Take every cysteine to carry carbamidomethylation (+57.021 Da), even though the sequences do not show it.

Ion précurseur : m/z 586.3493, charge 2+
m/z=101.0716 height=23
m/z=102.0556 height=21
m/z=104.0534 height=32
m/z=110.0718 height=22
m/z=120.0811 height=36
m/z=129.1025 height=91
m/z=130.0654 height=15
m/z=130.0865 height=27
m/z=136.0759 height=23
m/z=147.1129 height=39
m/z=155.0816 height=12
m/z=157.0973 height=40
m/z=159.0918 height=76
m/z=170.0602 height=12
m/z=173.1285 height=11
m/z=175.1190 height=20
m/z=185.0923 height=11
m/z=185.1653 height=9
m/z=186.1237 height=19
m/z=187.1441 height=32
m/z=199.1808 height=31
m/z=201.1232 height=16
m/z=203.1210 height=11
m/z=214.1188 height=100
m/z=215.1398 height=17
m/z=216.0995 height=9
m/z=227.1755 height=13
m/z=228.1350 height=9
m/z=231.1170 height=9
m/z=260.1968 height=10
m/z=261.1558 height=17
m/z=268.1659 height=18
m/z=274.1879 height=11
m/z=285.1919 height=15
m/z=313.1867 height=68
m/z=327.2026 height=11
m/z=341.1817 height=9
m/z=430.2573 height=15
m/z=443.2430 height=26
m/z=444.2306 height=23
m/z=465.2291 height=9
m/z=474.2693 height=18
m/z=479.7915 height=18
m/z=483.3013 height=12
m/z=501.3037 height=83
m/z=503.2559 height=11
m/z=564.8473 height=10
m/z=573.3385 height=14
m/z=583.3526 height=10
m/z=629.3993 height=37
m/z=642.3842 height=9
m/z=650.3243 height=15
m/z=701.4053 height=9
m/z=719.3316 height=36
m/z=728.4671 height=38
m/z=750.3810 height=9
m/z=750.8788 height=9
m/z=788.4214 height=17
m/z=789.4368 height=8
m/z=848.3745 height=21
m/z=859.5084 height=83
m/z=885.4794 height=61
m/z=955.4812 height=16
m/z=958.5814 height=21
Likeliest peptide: [Carbamyl]-GLVMVKPGSIK
Probability: 99%
Calculated mass: 1170.6795 Da | Error: +3.9 ppm | Protein's organism: Homo sapiens
Peak annotations:
m/z=101.0716 height=23 label=unknown
m/z=102.0556 height=21 label=unknown
m/z=104.0534 height=32 label=immonium M
m/z=110.0718 height=22 label=unknown
m/z=120.0811 height=36 label=unknown
m/z=129.1025 height=91 label=y1-H2O
m/z=130.0654 height=15 label=unknown
m/z=130.0865 height=27 label=y1-NH3
m/z=136.0759 height=23 label=unknown
m/z=147.1129 height=39 label=y1
m/z=155.0816 height=12 label=int. PG
m/z=157.0973 height=40 label=unknown
m/z=159.0918 height=76 label=unknown
m/z=170.0602 height=12 label=unknown
m/z=173.1285 height=11 label=int. SI-CO
m/z=175.1190 height=20 label=unknown
m/z=185.0923 height=11 label=unknown
m/z=185.1653 height=9 label=unknown
m/z=186.1237 height=19 label=a2
m/z=187.1441 height=32 label=unknown
m/z=199.1808 height=31 label=unknown
m/z=201.1232 height=16 label=int. SI
m/z=203.1210 height=11 label=int. VM-CO
m/z=214.1188 height=100 label=b2
m/z=215.1398 height=17 label=unknown
m/z=216.0995 height=9 label=unknown
m/z=227.1755 height=13 label=unknown
m/z=228.1350 height=9 label=unknown
m/z=231.1170 height=9 label=int. VM
m/z=260.1968 height=10 label=y2
m/z=261.1558 height=17 label=unknown
m/z=268.1659 height=18 label=unknown
m/z=274.1879 height=11 label=unknown
m/z=285.1919 height=15 label=a3
m/z=313.1867 height=68 label=b3
m/z=327.2026 height=11 label=unknown
m/z=341.1817 height=9 label=unknown
m/z=430.2573 height=15 label=y8++
m/z=443.2430 height=26 label=unknown
m/z=444.2306 height=23 label=b4
m/z=465.2291 height=9 label=unknown
m/z=474.2693 height=18 label=unknown
m/z=479.7915 height=18 label=y9++
m/z=483.3013 height=12 label=unknown
m/z=501.3037 height=83 label=y5
m/z=503.2559 height=11 label=unknown
m/z=564.8473 height=10 label=unknown
m/z=573.3385 height=14 label=unknown
m/z=583.3526 height=10 label=unknown
m/z=629.3993 height=37 label=y6
m/z=642.3842 height=9 label=unknown
m/z=650.3243 height=15 label=unknown
m/z=701.4053 height=9 label=unknown
m/z=719.3316 height=36 label=unknown
m/z=728.4671 height=38 label=y7
m/z=750.3810 height=9 label=unknown
m/z=750.8788 height=9 label=unknown
m/z=788.4214 height=17 label=unknown
m/z=789.4368 height=8 label=unknown
m/z=848.3745 height=21 label=unknown
m/z=859.5084 height=83 label=y8
m/z=885.4794 height=61 label=unknown
m/z=955.4812 height=16 label=unknown
m/z=958.5814 height=21 label=y9

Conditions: The sample derives from Homo sapiens. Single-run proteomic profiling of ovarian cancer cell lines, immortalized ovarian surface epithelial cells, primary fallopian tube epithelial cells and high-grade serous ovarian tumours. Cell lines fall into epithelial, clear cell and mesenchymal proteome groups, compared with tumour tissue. Digestion enzyme: trypsin. MS/MS fragmentation: HCD.